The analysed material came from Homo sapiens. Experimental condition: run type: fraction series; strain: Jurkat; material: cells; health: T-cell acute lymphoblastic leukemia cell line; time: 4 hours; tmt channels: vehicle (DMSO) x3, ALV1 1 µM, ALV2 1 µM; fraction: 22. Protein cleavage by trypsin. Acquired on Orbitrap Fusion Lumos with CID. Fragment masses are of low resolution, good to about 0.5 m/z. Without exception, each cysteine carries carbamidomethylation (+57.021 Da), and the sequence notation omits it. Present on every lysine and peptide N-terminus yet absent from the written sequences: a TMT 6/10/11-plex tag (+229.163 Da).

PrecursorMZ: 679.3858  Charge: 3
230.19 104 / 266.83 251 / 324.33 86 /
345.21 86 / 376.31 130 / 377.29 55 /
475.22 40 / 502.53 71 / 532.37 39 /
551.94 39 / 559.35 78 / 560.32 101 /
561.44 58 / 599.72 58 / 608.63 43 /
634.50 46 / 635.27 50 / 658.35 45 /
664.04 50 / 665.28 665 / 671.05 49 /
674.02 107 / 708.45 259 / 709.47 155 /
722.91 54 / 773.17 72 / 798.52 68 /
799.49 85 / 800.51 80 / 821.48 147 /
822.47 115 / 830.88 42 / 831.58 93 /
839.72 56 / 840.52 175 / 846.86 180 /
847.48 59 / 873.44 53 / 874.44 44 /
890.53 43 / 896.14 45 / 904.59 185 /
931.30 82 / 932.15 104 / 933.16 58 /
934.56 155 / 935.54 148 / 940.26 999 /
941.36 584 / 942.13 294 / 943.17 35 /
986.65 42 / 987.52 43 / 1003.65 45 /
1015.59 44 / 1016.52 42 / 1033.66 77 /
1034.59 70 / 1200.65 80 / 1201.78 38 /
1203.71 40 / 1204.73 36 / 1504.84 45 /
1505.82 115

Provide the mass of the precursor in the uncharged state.
2035.136 Da, i.e. (m/z − 1.00728) × 3.

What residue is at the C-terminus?
Residue: lysine (K).

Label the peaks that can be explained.
y1 +K 376.31
y2 +R 532.37
y2²⁺ 266.83
y3²⁺ +D 324.33
y5 +NE 890.53
y6 +I 1003.65
y6²⁺ 502.53
y7²⁺ +V 551.94
y8²⁺ +I 608.63
y9²⁺ +L 665.28
y10²⁺ +D 722.91
y11²⁺ +T 773.17
y12²⁺ +F 846.86
b1 +D 345.21
b4 +FTD 708.45
b5 +L 821.48
b6 +I 934.56
b7 +V 1033.66
b11 1504.84
y5-NH3 873.44
b7-H2O 1015.59
b4+i 709.47

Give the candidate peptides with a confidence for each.
DFTDLIVINEDRK, probability 99%

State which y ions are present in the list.
y1, y2, y3, y5, y6, y7, y8, y9, y10, y11 and y12.

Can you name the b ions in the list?
b1, b4, b5, b6, b7 and b11.

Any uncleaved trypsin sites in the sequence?
1 altogether: after R12.

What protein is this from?
Ribosome production factor 1 (RPF1, Q9H9Y2), residues 191 to 203.